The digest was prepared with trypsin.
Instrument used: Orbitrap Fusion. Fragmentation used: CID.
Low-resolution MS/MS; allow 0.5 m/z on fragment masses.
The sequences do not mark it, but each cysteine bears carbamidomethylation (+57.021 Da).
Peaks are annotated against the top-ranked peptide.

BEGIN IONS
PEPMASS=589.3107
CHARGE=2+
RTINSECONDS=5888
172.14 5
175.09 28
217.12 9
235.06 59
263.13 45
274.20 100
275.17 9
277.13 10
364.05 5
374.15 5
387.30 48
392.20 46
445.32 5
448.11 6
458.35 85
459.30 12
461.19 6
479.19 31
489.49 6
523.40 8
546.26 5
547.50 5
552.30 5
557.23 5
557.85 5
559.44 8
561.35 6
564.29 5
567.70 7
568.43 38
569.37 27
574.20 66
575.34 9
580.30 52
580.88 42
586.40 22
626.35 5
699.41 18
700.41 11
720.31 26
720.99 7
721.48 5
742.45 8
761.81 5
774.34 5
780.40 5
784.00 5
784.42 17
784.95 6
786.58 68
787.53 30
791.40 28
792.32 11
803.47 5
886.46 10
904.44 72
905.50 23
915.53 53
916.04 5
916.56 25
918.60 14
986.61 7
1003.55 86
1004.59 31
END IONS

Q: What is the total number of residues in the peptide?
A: 10 residues in total.

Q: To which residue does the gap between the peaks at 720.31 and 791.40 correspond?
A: The step is 71.09; alanine (A) has residue mass 71.04 and matches it.

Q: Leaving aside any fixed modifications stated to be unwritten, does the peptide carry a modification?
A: No.

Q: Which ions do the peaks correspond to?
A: {"175.09": "y1", "274.20": "y2", "387.30": "y3", "458.35": "y4", "586.40": "y5", "699.41": "y6", "786.58": "y7", "915.53": "y8", "263.13": "b2", "392.20": "b3", "479.19": "b4", "720.31": "b6", "791.40": "b7", "904.44": "b8", "1003.55": "b9", "374.15": "b3-H2O", "461.19": "b4-H2O", "774.34": "b7-NH3", "886.46": "b8-H2O", "986.61": "b9-NH3", "235.06": "a2", "564.29": "a5", "580.30": "parent-H2O(2+)", "459.30": "y4+i", "787.53": "y7+i", "792.32": "b7+i", "905.50": "b8+i", "1004.59": "b9+i"}

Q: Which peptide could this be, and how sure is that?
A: DFESLQALVR
Confidence in the match: 99%

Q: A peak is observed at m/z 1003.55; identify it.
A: The peak at m/z 1003.55 is b9: the first 9 residues (DFESLQALV), charge 1+.